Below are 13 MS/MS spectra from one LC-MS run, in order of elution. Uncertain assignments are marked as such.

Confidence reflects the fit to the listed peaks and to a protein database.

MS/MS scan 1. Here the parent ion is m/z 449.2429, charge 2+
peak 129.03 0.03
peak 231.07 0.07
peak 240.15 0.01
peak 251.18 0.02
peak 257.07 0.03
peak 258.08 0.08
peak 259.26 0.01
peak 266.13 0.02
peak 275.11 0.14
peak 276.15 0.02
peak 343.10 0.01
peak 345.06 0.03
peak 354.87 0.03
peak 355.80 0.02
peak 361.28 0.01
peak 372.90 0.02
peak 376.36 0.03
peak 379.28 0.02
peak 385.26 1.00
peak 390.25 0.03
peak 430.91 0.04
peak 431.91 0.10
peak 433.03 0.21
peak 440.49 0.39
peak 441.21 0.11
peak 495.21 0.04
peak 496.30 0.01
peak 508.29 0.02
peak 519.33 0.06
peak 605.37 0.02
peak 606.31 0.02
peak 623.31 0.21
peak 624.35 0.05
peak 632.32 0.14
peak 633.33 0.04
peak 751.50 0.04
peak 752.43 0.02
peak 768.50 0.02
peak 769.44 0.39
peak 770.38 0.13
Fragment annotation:
- y2 +QK, 275.11
- y3 +N[Deamidated], 390.25
- y4 +E, 519.33
- y5 +I, 632.32
- y6 +H, 769.44
- y6²⁺, 385.26
- b2 +KH, 266.13
- b3 +I, 379.28
- b4 +E, 508.29
- b5 +N[Deamidated], 623.31
- b3-H2O, 361.28
- b5-H2O, 605.37
- prec-H2O²⁺, 440.49
- prec-NH3²⁺, 441.21
- b5 iso1, 624.35
- y5 iso1, 633.33
- y6 iso1, 770.38
Best candidate: KHIEN[Deamidated]QK (99%)

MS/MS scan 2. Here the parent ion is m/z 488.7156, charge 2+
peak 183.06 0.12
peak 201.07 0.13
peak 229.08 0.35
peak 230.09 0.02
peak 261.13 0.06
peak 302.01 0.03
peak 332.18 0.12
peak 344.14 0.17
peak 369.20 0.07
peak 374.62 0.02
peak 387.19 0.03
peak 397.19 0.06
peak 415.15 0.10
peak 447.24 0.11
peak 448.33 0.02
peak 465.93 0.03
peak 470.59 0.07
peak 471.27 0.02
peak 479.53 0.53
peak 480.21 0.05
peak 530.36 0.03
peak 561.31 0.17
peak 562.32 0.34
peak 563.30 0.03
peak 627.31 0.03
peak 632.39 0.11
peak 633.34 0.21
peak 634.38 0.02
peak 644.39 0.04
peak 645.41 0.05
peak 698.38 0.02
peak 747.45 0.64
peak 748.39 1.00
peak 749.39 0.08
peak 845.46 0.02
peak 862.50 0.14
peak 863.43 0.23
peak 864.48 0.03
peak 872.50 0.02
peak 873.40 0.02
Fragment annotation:
- y3 +GGK, 261.13
- y4 +A, 332.18
- y5 +D, 447.24
- y6 +N[Deamidated], 562.32
- y7 +A, 633.34
- y8 +D, 748.39
- y8²⁺, 374.62
- y9 +D, 863.43
- b2 +LD, 229.08
- b3 +D, 344.14
- b4 +A, 415.15
- b5 +N[Deamidated], 530.36
- y9-H2O, 845.46
- b4-H2O, 397.19
- b6-H2O, 627.31
- b7-H2O, 698.38
- a2, 201.07
- a4, 387.19
- prec-H2O²⁺, 479.53
- y5 iso1, 448.33
- y6 iso1, 563.30
- y7 iso1, 634.38
- y8 iso1, 749.39
- y9 iso1, 864.48
Best candidate: LDDAN[Deamidated]DAGGK (99%)

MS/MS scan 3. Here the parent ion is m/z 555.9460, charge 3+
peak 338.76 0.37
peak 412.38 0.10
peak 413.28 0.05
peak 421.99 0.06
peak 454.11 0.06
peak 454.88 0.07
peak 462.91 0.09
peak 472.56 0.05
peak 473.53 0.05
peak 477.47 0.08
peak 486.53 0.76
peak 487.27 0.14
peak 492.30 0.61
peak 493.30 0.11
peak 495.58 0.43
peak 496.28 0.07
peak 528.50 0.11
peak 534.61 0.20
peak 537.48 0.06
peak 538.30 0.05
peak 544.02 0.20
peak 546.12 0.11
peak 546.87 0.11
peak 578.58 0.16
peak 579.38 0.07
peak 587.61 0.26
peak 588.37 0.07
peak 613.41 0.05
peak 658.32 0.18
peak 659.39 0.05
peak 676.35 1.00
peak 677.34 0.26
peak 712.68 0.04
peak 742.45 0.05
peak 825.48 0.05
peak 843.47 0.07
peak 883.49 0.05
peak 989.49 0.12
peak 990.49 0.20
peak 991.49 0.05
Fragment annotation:
- y4, 492.30
- y6 +PS, 676.35
- y6²⁺, 338.76
- y7²⁺ +M[Oxidation], 412.38
- y8²⁺ +T, 462.91
- b5, 613.41
- b6 +E, 742.45
- b7 +T, 843.47
- b8 +M[Oxidation], 990.49
- b8²⁺, 495.58
- b10²⁺ +PS, 587.61
- y6-H2O, 658.32
- b7-H2O, 825.48
- y4 iso1, 493.30
- y6 iso1, 677.34
- b8 iso1, 991.49
Best candidate: KLQ[Deamidated]LEETM[Oxidation]PSPYGR (90%)

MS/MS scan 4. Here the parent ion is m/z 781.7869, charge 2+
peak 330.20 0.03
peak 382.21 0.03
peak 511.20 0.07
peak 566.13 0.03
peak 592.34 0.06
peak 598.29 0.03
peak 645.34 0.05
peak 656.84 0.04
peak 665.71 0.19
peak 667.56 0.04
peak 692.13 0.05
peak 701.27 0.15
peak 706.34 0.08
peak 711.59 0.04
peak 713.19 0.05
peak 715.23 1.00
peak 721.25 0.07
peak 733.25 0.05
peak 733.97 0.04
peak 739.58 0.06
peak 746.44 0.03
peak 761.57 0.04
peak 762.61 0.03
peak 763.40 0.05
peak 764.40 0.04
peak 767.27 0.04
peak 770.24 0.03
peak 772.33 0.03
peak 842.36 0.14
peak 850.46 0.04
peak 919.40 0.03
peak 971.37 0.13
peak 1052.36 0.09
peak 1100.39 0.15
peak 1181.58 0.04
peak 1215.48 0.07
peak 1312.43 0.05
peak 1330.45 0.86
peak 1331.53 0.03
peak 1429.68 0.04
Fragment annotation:
- y5, 592.34
- y6 +E, 721.25
- y9 +SDE, 1052.36
- b3 +YFA, 382.21
- b4 +E, 511.20
- b5 +S, 598.29
- b6 +D, 713.19
- b7 +E, 842.36
- b8 +E, 971.37
- b9 +E, 1100.39
- b10 +D, 1215.48
- b11 +D, 1330.45
- b12 +V, 1429.68
- y3-H2O, 330.20
- b11-H2O, 1312.43
- b11 iso1, 1331.53
Best candidate: YFAESDEEEDDVD (99%)

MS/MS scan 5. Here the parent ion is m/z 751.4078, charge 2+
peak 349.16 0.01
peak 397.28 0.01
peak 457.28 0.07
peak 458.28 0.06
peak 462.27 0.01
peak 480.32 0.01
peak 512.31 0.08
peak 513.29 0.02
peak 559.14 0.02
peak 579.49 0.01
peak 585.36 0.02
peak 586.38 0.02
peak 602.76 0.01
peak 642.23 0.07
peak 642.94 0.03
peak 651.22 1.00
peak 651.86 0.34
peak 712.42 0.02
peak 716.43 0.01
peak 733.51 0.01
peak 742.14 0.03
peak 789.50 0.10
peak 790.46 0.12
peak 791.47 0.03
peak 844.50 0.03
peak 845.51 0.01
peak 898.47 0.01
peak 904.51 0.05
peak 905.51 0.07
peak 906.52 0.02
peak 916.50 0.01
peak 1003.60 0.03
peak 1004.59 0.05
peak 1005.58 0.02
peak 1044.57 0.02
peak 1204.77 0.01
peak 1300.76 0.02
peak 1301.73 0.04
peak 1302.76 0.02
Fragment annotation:
- y4, 458.28
- y7 +GFK, 790.46
- y8 +D, 905.51
- y9 +V, 1004.59
- y12 +PSL, 1301.73
- y12²⁺, 651.22
- b7, 712.42
- b9 +GF, 916.50
- b10 +K, 1044.57
- b5-H2O, 480.32
- b9-H2O, 898.47
- y7 iso1, 791.47
- y8 iso1, 906.52
- y9 iso1, 1005.58
- y12 iso1, 1302.76
Best candidate: SIPSLVDGFKPGQ[Deamidated]R (95%)

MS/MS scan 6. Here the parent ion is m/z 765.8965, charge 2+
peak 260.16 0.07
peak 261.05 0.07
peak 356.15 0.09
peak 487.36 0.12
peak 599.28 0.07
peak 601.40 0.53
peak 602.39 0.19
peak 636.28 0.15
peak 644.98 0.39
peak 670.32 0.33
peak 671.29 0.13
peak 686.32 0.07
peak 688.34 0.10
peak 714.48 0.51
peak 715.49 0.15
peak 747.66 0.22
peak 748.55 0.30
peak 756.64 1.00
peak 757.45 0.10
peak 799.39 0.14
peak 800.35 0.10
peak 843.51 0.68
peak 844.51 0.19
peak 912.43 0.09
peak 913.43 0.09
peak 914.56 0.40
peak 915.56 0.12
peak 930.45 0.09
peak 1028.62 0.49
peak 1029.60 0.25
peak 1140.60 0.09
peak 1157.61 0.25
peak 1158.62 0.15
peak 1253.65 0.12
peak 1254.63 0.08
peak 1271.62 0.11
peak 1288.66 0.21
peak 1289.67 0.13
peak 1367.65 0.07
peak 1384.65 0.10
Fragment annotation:
- y2 +IK, 260.16
- y4 +NI, 487.36
- y5 +N, 601.40
- y6 +I, 714.48
- y7 +E, 843.51
- y8 +A, 914.56
- y9 +N, 1028.62
- y10 +E, 1157.61
- y11 +M, 1288.66
- y11²⁺, 644.98
- b6, 688.34
- b8 +EI, 930.45
- b11 +NNI, 1271.62
- b12 +I, 1384.65
- b3-H2O, 356.15
- b5-H2O, 599.28
- b6-H2O, 670.32
- b7-H2O, 799.39
- b8-H2O, 912.43
- b8-NH3, 913.43
- b11-H2O, 1253.65
- b12-NH3, 1367.65
- y10-NH3 or b10-H2O, 1140.60
- prec-H2O²⁺, 756.64
- y5 iso1, 602.39
- y6 iso1, 715.49
- y7 iso1, 844.51
- y8 iso1, 915.56
- y9 iso1, 1029.60
- y11 iso1, 1289.67
Best candidate: Q[Deamidated]IMENAEINNIIK (90%) / QIMEN[Deamidated]AEINNIIK (5%)

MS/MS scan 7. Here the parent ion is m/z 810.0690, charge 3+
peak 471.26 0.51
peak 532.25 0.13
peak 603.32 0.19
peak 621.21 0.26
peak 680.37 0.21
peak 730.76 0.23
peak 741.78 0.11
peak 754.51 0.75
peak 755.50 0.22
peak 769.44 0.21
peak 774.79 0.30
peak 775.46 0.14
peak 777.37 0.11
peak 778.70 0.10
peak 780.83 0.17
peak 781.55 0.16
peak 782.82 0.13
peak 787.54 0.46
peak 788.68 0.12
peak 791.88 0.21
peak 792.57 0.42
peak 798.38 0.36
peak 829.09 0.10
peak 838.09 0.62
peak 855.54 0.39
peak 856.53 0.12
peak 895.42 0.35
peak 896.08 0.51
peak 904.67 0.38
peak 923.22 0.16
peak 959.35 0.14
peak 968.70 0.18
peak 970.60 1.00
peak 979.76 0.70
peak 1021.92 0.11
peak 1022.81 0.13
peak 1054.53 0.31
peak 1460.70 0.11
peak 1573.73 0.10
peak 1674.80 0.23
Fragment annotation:
- y4, 471.26
- y7 +PSV, 754.51
- y8 +T, 855.54
- y15²⁺, 741.78
- y18²⁺ +PVE, 904.67
- b6, 621.21
- b15, 1460.70
- b15²⁺, 730.76
- b16 +L, 1573.73
- b16²⁺, 787.54
- b17 +T, 1674.80
- b17²⁺, 838.09
- b20²⁺ +PSV, 979.76
- b5-H2O, 532.25
- b6-H2O, 603.32
- b17-H2O²⁺, 829.09
- b20-H2O²⁺, 970.60
- y9 or y20²⁺, 968.70
- y7 iso1, 755.50
- y8 iso1, 856.53
Best candidate: EEFSGAPVEGAGEEALTPSVPINK (90%)

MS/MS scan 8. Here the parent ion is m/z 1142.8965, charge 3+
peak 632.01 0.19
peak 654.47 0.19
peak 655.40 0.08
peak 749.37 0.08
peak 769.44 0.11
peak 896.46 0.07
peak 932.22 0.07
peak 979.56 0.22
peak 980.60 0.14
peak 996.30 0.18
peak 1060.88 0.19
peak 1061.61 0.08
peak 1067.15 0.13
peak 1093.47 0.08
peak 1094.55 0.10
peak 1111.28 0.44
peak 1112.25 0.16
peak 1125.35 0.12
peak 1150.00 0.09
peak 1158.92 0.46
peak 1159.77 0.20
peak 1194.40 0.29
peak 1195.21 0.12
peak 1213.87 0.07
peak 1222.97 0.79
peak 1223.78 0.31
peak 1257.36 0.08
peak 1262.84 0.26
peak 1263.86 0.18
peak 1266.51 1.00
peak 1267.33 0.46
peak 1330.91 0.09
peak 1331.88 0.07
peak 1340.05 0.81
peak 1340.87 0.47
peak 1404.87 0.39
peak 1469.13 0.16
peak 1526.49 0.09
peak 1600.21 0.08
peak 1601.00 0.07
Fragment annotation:
- y6, 654.47
- y7 +N[Deamidated], 769.44
- y9 +PI, 979.56
- y12 +PSV, 1262.84
- y12²⁺, 632.01
- y18²⁺, 932.22
- y20²⁺ +GA, 996.30
- y23²⁺ +PVE, 1158.92
- y24²⁺ +A, 1194.40
- y25²⁺ +G, 1222.97
- y26²⁺ +S, 1266.51
- y27²⁺ +F, 1340.05
- y29²⁺ +EE, 1469.13
- y30²⁺ +D, 1526.49
- y31²⁺ +F, 1600.21
- y31³⁺, 1067.15
- b6, 749.37
- b7 +F, 896.46
- b10 +SGA, 1111.28
- y10-NH3, 1061.61
- y25-H2O²⁺, 1213.87
- y26-H2O²⁺, 1257.36
- y27-H2O²⁺, 1330.91
- b10-H2O, 1093.47
- y6 iso1, 655.40
- y9 iso1, 980.60
- b10 iso1, 1112.25
- y12 iso1, 1263.86
Best candidate: VEFDEEFSGAPVEGAGEEALTPSVPIN[Deamidated]KGPKPK (85%)

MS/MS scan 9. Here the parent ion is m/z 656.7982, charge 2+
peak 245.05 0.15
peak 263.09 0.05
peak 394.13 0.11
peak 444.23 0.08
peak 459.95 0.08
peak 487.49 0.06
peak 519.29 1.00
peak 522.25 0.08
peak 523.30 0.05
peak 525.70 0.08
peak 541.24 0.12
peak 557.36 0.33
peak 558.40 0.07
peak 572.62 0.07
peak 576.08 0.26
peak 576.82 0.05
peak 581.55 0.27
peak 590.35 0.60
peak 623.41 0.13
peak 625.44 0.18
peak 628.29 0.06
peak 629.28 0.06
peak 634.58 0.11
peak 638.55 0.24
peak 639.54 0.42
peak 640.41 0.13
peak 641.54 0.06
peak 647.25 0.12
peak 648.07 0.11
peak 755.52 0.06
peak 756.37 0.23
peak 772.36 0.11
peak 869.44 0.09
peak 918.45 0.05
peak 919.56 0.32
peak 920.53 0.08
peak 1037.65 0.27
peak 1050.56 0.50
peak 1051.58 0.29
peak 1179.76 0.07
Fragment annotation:
- y2 +ED, 263.09
- y3 +M, 394.13
- y4 +F, 541.24
- y6 +TN, 756.37
- y7 +L, 869.44
- b3 +KEW, 444.23
- b4 +L, 557.36
- b6 +TN, 772.36
- b7 +F, 919.56
- b8 +M, 1050.56
- b8²⁺, 525.70
- b9 +E, 1179.76
- b9²⁺, 590.35
- y2-H2O, 245.05
- b6-NH3, 755.52
- b4 iso1, 558.40
- b7 iso1, 920.53
- b8 iso1, 1051.58
Best candidate: KEWLTNFMED (99%)

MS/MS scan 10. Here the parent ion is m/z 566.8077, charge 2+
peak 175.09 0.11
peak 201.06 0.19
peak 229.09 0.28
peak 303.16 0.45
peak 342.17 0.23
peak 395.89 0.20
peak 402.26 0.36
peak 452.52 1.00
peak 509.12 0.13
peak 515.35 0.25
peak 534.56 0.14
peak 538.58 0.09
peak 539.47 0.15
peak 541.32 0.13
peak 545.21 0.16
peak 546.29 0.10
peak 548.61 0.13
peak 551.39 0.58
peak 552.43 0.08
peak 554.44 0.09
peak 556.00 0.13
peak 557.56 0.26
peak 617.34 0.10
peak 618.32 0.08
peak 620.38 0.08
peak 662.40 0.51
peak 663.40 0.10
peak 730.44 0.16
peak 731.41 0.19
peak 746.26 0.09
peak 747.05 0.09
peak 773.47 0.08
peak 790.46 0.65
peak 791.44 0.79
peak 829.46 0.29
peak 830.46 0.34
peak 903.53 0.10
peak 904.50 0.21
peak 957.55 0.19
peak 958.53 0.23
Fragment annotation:
- y1 +R, 175.09
- y2 +Q, 303.16
- y3 +V, 402.26
- y4 +L, 515.35
- y5 +M[Oxidation], 662.40
- y6 +Q[Deamidated], 791.44
- y7 +I, 904.50
- y7²⁺, 452.52
- b2 +DL, 229.09
- b3 +I, 342.17
- b5 +Q[Deamidated]M[Oxidation], 618.32
- b6 +L, 731.41
- b7 +V, 830.46
- b8 +Q, 958.53
- y6-H2O, 773.47
- a2, 201.06
- y5 iso1, 663.40
Best candidate: DLIQ[Deamidated]M[Oxidation]LVQR (80%) / DLIQM[Oxidation]LVQR via the M+1 peak (15%)

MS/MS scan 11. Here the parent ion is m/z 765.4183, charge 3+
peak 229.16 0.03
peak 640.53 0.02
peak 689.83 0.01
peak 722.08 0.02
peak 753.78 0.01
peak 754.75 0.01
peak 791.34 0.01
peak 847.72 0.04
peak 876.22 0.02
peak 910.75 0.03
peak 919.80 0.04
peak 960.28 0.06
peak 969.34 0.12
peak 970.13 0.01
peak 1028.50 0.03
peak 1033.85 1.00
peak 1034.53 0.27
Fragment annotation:
- y2 +PL, 229.16
- b14²⁺, 847.72
- b16²⁺ +GS, 919.80
- b17²⁺ +V, 969.34
- b18²⁺ +E, 1033.85
- b16-H2O²⁺, 910.75
Best candidate: TQLEHILLRPDTYIGSVEPL (90%)

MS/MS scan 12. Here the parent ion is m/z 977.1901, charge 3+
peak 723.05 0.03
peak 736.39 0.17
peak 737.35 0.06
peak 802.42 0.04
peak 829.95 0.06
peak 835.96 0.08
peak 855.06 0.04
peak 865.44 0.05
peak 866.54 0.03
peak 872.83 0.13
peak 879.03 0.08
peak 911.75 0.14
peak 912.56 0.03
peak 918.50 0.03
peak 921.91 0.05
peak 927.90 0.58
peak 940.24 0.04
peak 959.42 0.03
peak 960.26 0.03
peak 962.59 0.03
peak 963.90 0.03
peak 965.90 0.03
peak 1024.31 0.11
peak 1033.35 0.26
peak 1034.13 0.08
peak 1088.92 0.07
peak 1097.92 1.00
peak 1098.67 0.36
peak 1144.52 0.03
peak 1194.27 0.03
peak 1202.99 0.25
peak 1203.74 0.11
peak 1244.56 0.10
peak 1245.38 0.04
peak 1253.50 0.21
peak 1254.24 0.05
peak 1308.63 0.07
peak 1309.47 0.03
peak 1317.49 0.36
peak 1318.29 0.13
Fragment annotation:
- y6, 736.39
- y7 +E, 865.44
- b12²⁺, 723.05
- b14²⁺ +TY, 855.06
- b15²⁺ +I, 911.75
- b16²⁺ +G, 940.24
- b18²⁺ +SV, 1033.35
- b19²⁺ +E, 1097.92
- b21²⁺ +PL, 1202.99
- b22²⁺ +T, 1253.50
- b22³⁺, 835.96
- b23²⁺ +Q, 1317.49
- b18-H2O²⁺, 1024.31
- y16²⁺ or b24³⁺, 927.90
- b22-H2O²⁺ or b22-NH3²⁺, 1244.56
- y7 iso1, 866.54
Best candidate: KTQLEHILLRPDTYIGSVEPLTQFM (99%)

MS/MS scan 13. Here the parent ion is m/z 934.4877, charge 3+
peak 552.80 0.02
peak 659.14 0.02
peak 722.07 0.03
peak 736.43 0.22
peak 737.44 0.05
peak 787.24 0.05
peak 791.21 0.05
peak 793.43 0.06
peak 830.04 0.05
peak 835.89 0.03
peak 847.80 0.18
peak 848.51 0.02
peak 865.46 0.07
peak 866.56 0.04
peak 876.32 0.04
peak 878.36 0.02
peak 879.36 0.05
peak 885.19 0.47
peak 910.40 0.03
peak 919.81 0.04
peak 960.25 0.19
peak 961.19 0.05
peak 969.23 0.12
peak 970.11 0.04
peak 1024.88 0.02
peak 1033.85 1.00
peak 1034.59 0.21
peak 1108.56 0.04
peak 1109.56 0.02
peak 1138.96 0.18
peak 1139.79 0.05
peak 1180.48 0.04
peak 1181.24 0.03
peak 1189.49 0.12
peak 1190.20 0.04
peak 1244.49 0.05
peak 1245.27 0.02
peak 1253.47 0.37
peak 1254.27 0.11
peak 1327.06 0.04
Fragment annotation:
- y6, 736.43
- y7 +E, 865.46
- y10 +GSV, 1108.56
- b11²⁺, 659.14
- b13²⁺ +TY, 791.21
- b14²⁺ +I, 847.80
- b16²⁺ +GS, 919.81
- b17²⁺ +V, 969.23
- b18²⁺ +E, 1033.85
- b20²⁺ +PL, 1138.96
- b21²⁺ +T, 1189.49
- b22²⁺ +Q, 1253.47
- b23³⁺ +F, 885.19
- y7-NH3, 848.51
- y9-NH3, 1034.59
- b17-H2O²⁺, 960.25
- y6 iso1, 737.44
- y7 iso1, 866.56
- y10 iso1, 1109.56
Best candidate: TQLEHILLRPDTYIGSVEPLTQFM (99%)

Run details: Sample from Homo sapiens. Experimental condition: strain: HEK293 (protein source); material: recombinant deubiquitinated TOP2B protein, gel band; treatment: none (ERK storage buffer); method: nano C18 LC-MS/MS, LTQ-Orbitrap Velos Pro, CID top-10. Proteins were subjected to digestion with trypsin. Dissociation method: CID. MS2 resolution: low (0.5 m/z tolerance).